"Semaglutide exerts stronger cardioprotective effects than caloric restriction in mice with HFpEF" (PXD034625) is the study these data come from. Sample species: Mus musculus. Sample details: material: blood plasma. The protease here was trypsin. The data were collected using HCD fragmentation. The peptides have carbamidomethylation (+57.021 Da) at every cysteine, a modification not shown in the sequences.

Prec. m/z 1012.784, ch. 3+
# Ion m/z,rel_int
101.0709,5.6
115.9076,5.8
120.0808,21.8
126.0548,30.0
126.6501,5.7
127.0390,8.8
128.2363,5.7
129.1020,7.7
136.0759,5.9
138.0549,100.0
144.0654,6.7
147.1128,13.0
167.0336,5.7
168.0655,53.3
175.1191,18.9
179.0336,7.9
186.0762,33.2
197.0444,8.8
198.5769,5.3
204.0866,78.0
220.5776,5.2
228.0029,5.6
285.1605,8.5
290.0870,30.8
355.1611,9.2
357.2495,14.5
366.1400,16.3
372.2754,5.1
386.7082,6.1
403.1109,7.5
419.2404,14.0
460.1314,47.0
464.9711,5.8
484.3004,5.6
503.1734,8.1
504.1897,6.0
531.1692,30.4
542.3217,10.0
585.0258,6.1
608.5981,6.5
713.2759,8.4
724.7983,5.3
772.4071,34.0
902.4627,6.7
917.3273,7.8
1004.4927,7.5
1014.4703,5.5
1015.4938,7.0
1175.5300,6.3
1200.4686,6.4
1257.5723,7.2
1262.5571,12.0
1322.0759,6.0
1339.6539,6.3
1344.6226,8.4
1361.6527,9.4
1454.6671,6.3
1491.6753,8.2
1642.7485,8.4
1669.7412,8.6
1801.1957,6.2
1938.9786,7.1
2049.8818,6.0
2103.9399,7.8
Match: QCMGAVTLN[Ammonia-loss]PAADSFDISCNEPGAQPFR, probability 15% or Q[Ammonia-loss]CMGAVTLNPAADSFDISCNEPGAQPFR, probability 15%
Fragment annotation for the leading candidate: 101.0709 (a1) | 120.0808 (F immonium) | 175.1191 (y1) | 355.1611 (int. PAAD) | 386.7082 (y7^2) | 403.1109 (b3-NH3) | 419.2404 (y3) | 460.1314 (b4-NH3) | 531.1692 (b5-NH3) | 772.4071 (y7) | 1015.4938 (y9) | 1175.5300 (y10) | 1262.5571 (y11)